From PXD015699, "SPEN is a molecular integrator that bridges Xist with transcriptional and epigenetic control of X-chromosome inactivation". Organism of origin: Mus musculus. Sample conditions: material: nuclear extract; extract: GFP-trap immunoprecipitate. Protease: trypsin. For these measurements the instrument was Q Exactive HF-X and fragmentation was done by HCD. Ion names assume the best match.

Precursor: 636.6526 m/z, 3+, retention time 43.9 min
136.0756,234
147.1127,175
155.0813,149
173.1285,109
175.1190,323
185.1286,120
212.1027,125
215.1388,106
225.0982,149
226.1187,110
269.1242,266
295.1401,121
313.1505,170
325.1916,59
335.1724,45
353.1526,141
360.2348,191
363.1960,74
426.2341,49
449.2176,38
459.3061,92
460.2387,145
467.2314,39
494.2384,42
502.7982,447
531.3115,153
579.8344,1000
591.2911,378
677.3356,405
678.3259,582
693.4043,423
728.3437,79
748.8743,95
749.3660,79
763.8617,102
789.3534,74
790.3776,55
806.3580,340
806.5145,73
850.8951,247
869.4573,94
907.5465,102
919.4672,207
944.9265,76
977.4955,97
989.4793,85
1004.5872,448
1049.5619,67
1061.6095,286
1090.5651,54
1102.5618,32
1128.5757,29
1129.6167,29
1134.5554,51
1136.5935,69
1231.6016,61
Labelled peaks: y1 at 175.1190; y3 at 363.1960; y4 at 494.2384; y5 at 591.2911; y6 at 678.3259; y8 at 919.4672; y8++ at 460.2387; y10 at 1134.5554; y11 at 1231.6016; b4 at 353.1526; b7 at 677.3356; b10 at 989.4793; b11 at 1102.5618; y7-NH3 at 789.3534; SPQ-H2O internal at 295.1401; SPQ internal at 313.1505; PSQL internal at 426.2341
Proposed peptides:
#1 GAHSPQVPSQLQSPMTSR | 99%
Modifications: none
Chemical formula: C79H130N26O27S
Calculated monoisotopic mass: 1906.9319 Da
Mass error: +2.1 ppm
Intensity explained: 31%
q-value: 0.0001
Species: Mus musculus
Measured neutral mass: 1906.936 Da
Order not fixed by the main ion series: G1-S4, P5-V7, S9-Q10, T16-S17
Looks chimeric with: GGPGPTLSFVGKR, charge 2, m/z 636.86; its peaks: b3 at 212.1027; b4 at 269.1242; y3 at 360.2348; y4 at 459.3061; y6 at 693.4043; y9 at 1004.5872; y10 at 1061.6095